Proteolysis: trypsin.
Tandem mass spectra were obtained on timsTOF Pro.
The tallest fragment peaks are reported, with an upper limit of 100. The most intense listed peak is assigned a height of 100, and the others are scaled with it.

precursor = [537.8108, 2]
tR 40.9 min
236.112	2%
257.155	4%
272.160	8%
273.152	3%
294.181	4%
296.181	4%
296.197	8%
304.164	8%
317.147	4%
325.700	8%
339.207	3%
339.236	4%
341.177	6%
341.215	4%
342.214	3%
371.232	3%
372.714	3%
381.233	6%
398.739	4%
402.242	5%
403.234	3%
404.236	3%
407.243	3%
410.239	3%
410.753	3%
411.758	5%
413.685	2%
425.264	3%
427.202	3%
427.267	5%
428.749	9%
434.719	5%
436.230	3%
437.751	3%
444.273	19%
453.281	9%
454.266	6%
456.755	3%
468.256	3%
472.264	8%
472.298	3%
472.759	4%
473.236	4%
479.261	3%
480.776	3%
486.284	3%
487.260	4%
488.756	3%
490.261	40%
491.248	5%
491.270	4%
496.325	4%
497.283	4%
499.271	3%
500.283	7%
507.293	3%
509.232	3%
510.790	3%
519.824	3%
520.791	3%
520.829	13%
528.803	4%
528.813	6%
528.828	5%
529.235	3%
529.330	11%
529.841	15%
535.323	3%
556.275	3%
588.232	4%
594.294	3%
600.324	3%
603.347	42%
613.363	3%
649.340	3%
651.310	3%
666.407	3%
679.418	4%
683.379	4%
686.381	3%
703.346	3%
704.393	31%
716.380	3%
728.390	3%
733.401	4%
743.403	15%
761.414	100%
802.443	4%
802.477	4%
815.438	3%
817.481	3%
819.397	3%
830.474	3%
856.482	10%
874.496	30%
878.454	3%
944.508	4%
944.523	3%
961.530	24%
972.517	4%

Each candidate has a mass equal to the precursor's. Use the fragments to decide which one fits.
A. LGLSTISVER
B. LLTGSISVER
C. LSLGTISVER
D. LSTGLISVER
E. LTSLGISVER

C fits best. For the b and y ions, the match counts are 7 for A, 5 for B, 10 for C, 7 for D and 5 for E.

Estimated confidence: very strong, 99%
What each peak is: internal-LGT = 272.16, b3-H2O = 296.20, y2 = 304.16, b4 = 371.23, y3 = 403.23, y8-H2O 2+ = 428.75, y8 2+ = 437.75, b5-H2O = 454.27, y9-H2O 2+ = 472.26, y9-NH3 2+ = 472.76, y4-NH3 = 473.24, y4 = 490.26, precursor-H2O 2+ = 528.80, y5 = 603.35, y6-H2O = 686.38, y6 = 704.39, y7-H2O = 743.40, y7 = 761.41, y8-H2O = 856.48, y8 = 874.50, y9-NH3 = 944.51, y9 = 961.53